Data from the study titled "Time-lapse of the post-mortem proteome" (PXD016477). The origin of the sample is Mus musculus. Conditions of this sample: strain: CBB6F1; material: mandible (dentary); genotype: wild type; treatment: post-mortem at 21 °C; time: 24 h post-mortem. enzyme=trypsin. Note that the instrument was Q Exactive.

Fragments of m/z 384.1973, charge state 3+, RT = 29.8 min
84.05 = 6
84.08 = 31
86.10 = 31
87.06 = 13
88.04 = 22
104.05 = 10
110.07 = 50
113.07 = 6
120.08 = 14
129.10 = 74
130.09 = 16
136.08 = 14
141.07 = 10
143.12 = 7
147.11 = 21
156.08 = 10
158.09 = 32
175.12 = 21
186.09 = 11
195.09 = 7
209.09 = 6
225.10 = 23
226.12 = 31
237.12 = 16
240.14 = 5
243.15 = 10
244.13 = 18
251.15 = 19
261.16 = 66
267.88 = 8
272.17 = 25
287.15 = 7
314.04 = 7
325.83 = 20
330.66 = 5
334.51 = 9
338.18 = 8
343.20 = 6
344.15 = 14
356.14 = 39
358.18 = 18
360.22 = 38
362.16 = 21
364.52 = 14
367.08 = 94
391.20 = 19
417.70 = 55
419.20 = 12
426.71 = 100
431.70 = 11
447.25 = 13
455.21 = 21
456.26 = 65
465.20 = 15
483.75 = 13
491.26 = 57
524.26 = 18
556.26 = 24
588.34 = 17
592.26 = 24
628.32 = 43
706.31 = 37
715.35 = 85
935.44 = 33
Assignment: NALHSHMVNK (near certain)
Mods: none | Elemental formula: C48H79N17O14S | Calculated monoisotopic mass: 1149.5713 Da | Precursor mass error: -1.1 ppm | Cleavages seen: 8 of 9 | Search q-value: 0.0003 | Order not fixed by the main ion series: N1-A2
Assigned peaks: y1 +K (147.11) | y2 +N (261.16) | y3 +V (360.22) | y4 +M (491.26) | y5 +H (628.32) | y6 +S (715.35) | y6(2+) (358.18) | y7(2+) +H (426.71) | b2 +NA (186.09) | b6(2+) (330.66) | y1-18 (129.10) | y1-17 (130.09) | y2-18 (243.15) | y2-17 (244.13) | y3-17 (343.20) | y7-18(2+) (417.70) | b4-17 (419.20) | a1 (87.06) | a2 (158.09) | int(HS) (225.10) | int(LH) (251.15) | int(LHS) (338.18) | int(HSH-18) (344.15) | int(SHM) (356.14) | int(HSH) (362.16) | int(SHMV) (455.21) | immonium K-17 (84.08) | immonium L/I (86.10) | immonium M (104.05) | immonium H (110.07)